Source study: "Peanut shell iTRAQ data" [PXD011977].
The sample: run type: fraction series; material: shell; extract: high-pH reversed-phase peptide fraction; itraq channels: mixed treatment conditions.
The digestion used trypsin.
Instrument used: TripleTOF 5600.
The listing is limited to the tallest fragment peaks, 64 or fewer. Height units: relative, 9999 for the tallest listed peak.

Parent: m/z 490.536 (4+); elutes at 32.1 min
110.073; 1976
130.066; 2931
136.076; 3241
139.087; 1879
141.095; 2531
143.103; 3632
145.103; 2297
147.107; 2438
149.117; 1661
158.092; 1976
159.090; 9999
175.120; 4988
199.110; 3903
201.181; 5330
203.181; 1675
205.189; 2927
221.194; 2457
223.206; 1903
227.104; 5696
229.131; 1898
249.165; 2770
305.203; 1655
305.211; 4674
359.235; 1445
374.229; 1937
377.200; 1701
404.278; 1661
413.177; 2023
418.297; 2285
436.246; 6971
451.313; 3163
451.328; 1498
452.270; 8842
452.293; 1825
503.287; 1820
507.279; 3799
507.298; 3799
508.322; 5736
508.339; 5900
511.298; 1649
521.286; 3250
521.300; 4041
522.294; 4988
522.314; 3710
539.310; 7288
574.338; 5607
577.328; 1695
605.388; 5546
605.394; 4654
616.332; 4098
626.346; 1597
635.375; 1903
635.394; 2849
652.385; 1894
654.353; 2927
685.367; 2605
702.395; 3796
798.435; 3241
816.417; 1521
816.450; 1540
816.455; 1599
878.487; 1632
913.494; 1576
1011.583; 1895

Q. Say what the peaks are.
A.
175.120,y1 +R
359.235,y3 +IA
522.294,y4 +Y
635.394,y5 +I
616.332,b3 +[+304.2054]-SHS
816.450,b5 +IS
913.494,b6 +P
158.092,y1-NH3
229.131,y2-NH3
511.298,b2-H2O
798.435,b5-H2O
654.353,b10-NH3++
110.073,imm. H
136.076,imm. Y
305.211,whole tag

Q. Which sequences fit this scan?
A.
  [+304.2054]-SHSISPVAQLIYIAR, probability 99%